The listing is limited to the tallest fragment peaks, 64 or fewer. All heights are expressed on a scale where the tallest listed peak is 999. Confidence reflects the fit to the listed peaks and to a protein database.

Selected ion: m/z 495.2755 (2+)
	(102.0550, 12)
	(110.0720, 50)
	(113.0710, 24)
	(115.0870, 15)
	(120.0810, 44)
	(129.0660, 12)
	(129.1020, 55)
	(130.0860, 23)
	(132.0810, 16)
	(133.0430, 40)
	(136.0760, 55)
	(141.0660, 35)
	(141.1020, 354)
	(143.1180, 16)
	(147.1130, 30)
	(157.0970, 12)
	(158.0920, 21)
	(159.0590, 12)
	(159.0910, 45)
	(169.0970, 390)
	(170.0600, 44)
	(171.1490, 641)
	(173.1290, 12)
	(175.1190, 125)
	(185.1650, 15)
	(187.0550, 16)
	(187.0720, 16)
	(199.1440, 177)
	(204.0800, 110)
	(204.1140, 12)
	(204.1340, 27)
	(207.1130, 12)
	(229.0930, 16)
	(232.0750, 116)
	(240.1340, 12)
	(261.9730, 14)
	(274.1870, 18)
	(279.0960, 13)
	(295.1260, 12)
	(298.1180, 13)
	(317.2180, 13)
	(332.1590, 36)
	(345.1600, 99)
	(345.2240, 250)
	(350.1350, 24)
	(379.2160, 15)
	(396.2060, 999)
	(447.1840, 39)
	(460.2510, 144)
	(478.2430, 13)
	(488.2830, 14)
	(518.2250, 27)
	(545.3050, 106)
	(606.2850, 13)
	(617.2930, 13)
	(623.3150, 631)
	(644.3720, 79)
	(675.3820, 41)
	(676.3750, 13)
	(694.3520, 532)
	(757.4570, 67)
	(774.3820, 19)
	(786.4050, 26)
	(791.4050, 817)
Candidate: VVPAYDAVR
How sure: high, 99%
PTMs: none
Mass error: +2.3 ppm
Explained intensity: 80%
Backbone bonds with an ion: 7 of 8
Source protein: DNA gyrase subunit B (gyrB, A0AAW9CYM0)
Organism: Burkholderia thailandensis
Neutral mass: 988.536 Da
Order not fixed by the main ion series: none
Assignments:
136.0760,imm. Y
141.1020,int(PA-CO)
158.0920,y1-NH3
169.0970,int(PA)
171.1490,a2
175.1190,y1
187.0720,int(DA)
199.1440,b2
274.1870,y2
279.0960,int(YD)
332.1590,int(PAY)
345.2240,y3
350.1350,int(AYD)
396.2060,y7^2
447.1840,int(PAYD)
460.2510,y4
518.2250,int(PAYDA)
606.2850,y5-NH3
617.2930,int(PAYDAV)
623.3150,y5
694.3520,y6
774.3820,y7-NH3
791.4050,y7

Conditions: The study covers Homo sapiens and Burkholderia thailandensis. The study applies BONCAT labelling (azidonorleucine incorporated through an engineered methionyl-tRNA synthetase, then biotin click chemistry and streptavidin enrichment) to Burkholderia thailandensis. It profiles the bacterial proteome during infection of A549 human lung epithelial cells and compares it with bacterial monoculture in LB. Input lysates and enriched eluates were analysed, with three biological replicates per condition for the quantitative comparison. Sample details: extract: total lysate (input); fraction: gel band 9. Protease: trypsin. Measured on Q Exactive.